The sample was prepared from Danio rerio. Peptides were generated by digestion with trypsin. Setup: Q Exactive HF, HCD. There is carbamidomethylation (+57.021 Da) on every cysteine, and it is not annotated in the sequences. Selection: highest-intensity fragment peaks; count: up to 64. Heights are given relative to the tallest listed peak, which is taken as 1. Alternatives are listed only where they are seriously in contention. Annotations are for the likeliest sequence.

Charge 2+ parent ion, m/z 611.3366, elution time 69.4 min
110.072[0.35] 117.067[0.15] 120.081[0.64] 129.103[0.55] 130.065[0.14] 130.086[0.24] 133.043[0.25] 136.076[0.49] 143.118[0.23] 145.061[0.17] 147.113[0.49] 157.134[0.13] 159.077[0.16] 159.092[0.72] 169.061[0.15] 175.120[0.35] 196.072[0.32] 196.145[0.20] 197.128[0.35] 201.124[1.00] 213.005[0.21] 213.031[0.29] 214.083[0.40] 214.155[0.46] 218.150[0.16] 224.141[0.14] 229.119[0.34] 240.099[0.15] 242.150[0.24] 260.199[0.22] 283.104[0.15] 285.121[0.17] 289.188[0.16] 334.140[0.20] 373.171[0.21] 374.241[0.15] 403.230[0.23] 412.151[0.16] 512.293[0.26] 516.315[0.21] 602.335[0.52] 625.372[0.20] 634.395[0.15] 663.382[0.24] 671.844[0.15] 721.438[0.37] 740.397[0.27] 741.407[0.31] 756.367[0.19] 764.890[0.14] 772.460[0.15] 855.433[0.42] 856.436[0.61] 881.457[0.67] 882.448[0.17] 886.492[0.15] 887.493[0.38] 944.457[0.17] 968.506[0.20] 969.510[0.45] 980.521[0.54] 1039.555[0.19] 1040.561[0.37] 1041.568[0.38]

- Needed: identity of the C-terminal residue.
  Lysine (K).

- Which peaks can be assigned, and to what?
  y1 at 147.11 | y2 at 260.20 | y3 at 374.24 | y5 at 634.40 | y7 at 881.46 | y8 at 980.52 | b2 at 242.15 | y1-H2O at 129.10 | y1-NH3 at 130.09 | b2-H2O at 224.14 | b8-H2O at 944.46 | a2 at 214.16 | p-H2O(2+) at 602.34 | F immonium at 120.08 | C(cam) immonium at 133.04

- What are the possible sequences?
  * QLVCSFLNIK	firm